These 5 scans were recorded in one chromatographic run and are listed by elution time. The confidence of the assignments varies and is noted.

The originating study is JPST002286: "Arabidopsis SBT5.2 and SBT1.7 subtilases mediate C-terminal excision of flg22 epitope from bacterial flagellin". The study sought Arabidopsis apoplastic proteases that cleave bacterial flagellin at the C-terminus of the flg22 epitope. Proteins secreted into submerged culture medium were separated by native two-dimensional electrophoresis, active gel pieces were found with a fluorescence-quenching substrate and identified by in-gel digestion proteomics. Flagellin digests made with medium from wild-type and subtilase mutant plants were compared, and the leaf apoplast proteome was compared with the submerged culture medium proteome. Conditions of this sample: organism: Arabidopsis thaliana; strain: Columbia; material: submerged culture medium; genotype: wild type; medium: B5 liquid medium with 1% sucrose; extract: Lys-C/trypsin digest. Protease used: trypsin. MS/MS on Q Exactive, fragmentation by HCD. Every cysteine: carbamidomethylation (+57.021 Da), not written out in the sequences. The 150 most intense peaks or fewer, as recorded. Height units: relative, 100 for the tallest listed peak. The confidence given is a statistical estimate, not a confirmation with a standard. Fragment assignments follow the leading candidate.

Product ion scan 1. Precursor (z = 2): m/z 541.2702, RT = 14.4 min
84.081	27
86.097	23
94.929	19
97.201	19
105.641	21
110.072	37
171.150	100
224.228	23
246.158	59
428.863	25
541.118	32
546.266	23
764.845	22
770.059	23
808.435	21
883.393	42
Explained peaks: y2 = 246.158, y5 = 546.266, y8 = 883.393, a2 = 171.150
Interpretation: VVSSYNADAR, 70%
Measured neutral mass: 1080.526 Da

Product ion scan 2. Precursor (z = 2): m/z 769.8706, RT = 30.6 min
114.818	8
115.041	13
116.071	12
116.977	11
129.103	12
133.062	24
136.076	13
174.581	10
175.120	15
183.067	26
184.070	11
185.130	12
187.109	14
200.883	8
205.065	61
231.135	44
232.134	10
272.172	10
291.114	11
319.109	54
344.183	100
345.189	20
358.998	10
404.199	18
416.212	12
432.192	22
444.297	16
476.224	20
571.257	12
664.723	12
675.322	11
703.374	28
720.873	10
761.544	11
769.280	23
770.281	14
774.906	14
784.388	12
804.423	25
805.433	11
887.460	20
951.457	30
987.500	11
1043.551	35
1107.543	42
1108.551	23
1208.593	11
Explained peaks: y1 = 175.120, y4 = 444.297, y7 = 703.374, y8 = 804.423, y9 = 951.457, y11 = 1107.543, b2 = 205.065, b3 = 319.109, b4 = 432.192, y9-CH4SO = 887.460, y11-CH4SO = 1043.551, b6-NH3 = 571.257, a3 = 291.114, a4 = 404.199, y8 iso1 = 805.433, y11 iso1 = 1108.551
Interpretation: M[+15.9949]GNIGVM[+15.9949]TGSDGVIR, 99%
Measured neutral mass: 1537.727 Da

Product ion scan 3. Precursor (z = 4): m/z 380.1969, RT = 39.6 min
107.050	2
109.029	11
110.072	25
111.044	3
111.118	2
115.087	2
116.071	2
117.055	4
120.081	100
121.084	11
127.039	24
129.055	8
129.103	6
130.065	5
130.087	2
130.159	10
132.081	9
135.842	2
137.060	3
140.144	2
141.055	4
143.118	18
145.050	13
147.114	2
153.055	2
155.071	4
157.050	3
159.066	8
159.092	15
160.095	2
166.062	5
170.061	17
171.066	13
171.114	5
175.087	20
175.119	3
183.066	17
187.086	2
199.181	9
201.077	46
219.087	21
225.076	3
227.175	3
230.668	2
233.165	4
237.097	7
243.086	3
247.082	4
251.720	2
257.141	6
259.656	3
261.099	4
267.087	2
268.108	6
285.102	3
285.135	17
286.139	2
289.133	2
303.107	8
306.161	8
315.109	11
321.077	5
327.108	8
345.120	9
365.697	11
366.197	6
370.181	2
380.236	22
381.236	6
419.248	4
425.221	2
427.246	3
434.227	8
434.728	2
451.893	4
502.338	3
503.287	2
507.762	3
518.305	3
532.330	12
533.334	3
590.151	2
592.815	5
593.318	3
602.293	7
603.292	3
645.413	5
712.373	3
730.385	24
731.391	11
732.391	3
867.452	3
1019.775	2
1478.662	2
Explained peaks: y1 = 147.114, y4 = 518.305, y4++ = 259.656, y6 = 730.385, y6++ = 365.697, y7 = 867.452, y7++ = 434.227, y8++ = 507.762, y10++ = 592.815, y1-H2O = 129.103, y1-NH3 = 130.087, y6-H2O = 712.373, y7-H2O++ = 425.221, a2 = 306.161, Imm-H = 110.072, Imm-F = 120.081, Imm-W = 159.092, Imm-F iso1 = 121.084, Imm-W iso1 = 160.095, y6++ iso1 = 366.197, y7++ iso1 = 434.728, y10++ iso1 = 593.318, y6 iso1 = 731.391, y6 iso2 = 732.391
Interpretation: FWGLFHPDRQSK, 99%
Measured neutral mass: 1516.758 Da

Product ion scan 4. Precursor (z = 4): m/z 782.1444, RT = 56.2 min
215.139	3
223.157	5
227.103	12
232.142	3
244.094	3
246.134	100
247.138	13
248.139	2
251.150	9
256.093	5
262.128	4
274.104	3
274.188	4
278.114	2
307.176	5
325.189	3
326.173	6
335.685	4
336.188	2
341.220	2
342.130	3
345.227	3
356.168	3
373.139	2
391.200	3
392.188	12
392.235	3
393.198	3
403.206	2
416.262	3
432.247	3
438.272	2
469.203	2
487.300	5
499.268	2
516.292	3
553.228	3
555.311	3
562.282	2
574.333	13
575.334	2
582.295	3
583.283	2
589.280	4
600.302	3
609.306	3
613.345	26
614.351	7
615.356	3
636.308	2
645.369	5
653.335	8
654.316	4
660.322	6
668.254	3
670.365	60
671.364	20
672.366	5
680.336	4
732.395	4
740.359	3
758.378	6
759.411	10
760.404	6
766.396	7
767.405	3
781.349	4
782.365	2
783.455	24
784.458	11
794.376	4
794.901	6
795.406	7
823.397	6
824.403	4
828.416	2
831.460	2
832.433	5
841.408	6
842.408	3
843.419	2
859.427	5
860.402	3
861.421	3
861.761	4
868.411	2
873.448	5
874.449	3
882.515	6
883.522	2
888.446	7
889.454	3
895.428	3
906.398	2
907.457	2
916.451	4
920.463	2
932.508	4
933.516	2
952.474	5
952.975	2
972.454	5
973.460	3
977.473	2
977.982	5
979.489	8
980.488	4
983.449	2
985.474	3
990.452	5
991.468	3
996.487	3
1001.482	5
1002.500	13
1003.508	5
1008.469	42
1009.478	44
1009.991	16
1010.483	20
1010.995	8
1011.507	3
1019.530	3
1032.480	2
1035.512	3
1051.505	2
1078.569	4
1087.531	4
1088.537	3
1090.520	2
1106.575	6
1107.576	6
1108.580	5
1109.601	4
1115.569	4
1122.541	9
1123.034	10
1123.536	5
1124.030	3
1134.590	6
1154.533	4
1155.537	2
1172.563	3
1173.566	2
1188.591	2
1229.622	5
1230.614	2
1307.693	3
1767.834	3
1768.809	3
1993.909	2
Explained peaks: y4 = 516.292, y5 = 613.345, y5++ = 307.176, y6 = 670.365, y6++ = 335.685, y8 = 882.515, y18++ = 996.487, y20+++ = 740.359, b2 = 251.150, b5 = 609.306, b6 = 680.336, b7 = 794.376, b8 = 907.457, b9 = 1035.512, b10 = 1134.590, b14++ = 794.901, b16++ = 916.451, b18++ = 1009.478, b20++ = 1122.541, y4-NH3 = 499.268, y6-NH3 = 653.335, a2 = 223.157, internal-GAD = 244.094, internal-PEV = 326.173, internal-LQV = 341.220, internal-DPE = 342.130, y6++ iso1 = 336.188, y5 iso1 = 614.351, y5 iso2 = 615.356, y6 iso1 = 671.364, y6 iso2 = 672.366, b14++ iso1 = 795.406, y8 iso1 = 883.522, b20++ iso1 = 1123.034, b20++ iso2 = 1123.536, b20++ iso3 = 1124.030
Interpretation: HLTQEANLQVGHLM[+15.9949]WGADPEVIGPNNIR, 99%
Measured neutral mass: 3124.548 Da

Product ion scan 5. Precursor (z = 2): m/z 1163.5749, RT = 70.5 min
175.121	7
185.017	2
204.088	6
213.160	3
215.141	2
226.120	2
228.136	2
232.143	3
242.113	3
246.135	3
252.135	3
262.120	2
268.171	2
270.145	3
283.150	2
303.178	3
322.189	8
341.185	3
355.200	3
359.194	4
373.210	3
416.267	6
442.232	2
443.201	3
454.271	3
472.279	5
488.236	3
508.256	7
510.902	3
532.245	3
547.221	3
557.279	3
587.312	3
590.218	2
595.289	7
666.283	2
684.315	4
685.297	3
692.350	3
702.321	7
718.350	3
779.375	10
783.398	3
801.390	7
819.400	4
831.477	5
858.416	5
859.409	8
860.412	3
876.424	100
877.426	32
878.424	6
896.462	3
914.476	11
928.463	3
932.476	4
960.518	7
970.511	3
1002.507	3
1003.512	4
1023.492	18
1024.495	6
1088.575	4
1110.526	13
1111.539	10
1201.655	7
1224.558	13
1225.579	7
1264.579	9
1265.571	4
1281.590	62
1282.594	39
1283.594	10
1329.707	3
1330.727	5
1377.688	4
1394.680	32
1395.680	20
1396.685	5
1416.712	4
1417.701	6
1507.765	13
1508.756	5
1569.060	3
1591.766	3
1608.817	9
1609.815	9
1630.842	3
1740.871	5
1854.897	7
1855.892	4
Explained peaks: y1 = 175.121, y2 = 322.189, y4 = 508.256, y5 = 595.289, y7 = 779.375, y8 = 876.424, y9 = 1023.492, y10 = 1110.526, y11 = 1224.558, y12 = 1281.590, y13 = 1394.680, y14 = 1507.765, y15 = 1608.817, y17 = 1854.897, b4 = 359.194, b5 = 472.279, b6 = 587.312, b7 = 718.350, b8 = 819.400, b9 = 932.476, y8-H2O = 858.416, y8-NH3 = 859.409, y12-NH3 = 1264.579, y15-NH3 = 1591.766, b3-H2O = 270.145, b4-H2O = 341.185, b5-H2O = 454.271, b8-H2O = 801.390, b9-H2O = 914.476, internal-TL = 215.141, internal-STAI = 373.210, y8-NH3 iso1 = 860.412, y8 iso1 = 877.426, y8 iso2 = 878.424, y9 iso1 = 1024.495, y10 iso1 = 1111.539, y12 iso1 = 1282.594, y12 iso2 = 1283.594, y13 iso1 = 1395.680, y13 iso2 = 1396.685, y14 iso1 = 1508.756, y15 iso1 = 1609.815, y17 iso1 = 1855.892
Interpretation: VSTAIDMTLIGNSFPPSSGEFR, 99%
Measured neutral mass: 2325.135 Da